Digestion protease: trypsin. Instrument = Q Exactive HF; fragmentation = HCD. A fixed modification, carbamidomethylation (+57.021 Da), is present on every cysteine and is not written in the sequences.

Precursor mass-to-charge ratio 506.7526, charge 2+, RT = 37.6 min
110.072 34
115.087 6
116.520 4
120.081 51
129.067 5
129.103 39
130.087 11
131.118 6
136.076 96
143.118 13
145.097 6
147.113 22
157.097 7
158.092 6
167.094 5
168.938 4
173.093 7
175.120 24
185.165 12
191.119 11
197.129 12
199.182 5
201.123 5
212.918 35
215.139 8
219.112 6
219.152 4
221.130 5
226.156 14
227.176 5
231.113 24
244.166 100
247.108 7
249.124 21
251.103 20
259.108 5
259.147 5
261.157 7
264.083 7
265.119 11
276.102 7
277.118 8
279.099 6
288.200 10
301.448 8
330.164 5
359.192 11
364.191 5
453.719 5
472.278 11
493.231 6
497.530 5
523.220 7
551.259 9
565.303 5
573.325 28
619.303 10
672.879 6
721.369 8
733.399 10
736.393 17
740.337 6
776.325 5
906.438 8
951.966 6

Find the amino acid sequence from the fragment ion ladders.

The precursor m/z of 506.7526 at charge 2+ translates to a neutral mass of 1011.491 Da.

y series | from C-terminus | start H2O + H+ (19.018):
y1 147.113: +128.095 = K
y2 244.166: +97.053 = P
y3 359.192: +115.026 = D
y4 472.278: +113.086 = L/I
y5 573.325: +101.047 = T
y6 736.393: +163.068 = Y
Step from the final y ion to the whole peptide (MH+): 276.10 = tentatively E + F, order unknown

These singly charged ions give only part of the sequence: [276.10 Da]YTLDPK. Read L as L or I.

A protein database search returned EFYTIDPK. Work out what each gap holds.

EF weighs 276.111, for the gap of 276.10.
The whole peptide comes to 1011.491 Da, against 1011.491 measured.

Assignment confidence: 99%
Annotation: y2 (244.166), imm. Y (136.076), imm. F (120.081), y1-H2O (129.103), y5 (573.325), y1 (147.113), a2 (249.124), y6 (736.393), y2-H2O (226.156), internal TI-H2O (197.129), internal YT (265.119), y3 (359.192), y4 (472.278), y1-NH3 (130.087), internal TI (215.139), b2 (277.118), b4-H2O (523.220), internal YT-H2O (247.108), internal YTID (493.231), b2-H2O (259.108), internal TID (330.164)